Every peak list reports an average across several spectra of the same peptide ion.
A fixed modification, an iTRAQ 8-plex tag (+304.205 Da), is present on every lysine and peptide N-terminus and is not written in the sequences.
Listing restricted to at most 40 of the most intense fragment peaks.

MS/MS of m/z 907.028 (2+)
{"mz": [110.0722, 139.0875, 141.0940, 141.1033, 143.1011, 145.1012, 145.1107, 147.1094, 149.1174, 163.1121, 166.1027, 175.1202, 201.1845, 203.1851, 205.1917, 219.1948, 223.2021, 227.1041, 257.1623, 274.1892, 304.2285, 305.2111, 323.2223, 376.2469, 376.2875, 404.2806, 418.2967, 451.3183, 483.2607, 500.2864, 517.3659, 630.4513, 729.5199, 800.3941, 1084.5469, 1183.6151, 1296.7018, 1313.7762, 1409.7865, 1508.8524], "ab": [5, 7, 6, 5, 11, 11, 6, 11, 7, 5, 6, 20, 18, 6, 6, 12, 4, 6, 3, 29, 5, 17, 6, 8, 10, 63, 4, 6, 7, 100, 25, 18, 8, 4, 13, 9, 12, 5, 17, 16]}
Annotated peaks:
175.12	y1 +R
274.19	y2 +V
500.29	y4 +PE
800.39	y7 +GQD
1084.55	y10 +GNL
1183.62	y11 +V
1296.70	y12 +L
1409.79	y13 +I
404.28	b1 +V
517.37	b2 +I
630.45	b3 +L
729.52	b4 +V
1313.78	b10
257.16	y2-NH3
483.26	y4-NH3
376.29	a1
227.10	internal-PE
305.21	cleaved tag
Potential peptides:
1. VILVGNLGQDPEVR [99%]
Mods: only the fixed ones
Molecular formula: C73[13C]7H137N22[15N]O24
Matched intensity: 68%
Bond coverage: 8 of 13
Species: Escherichia coli

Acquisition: This one is from Escherichia coli. The technique used to fragment the peptides was HCD.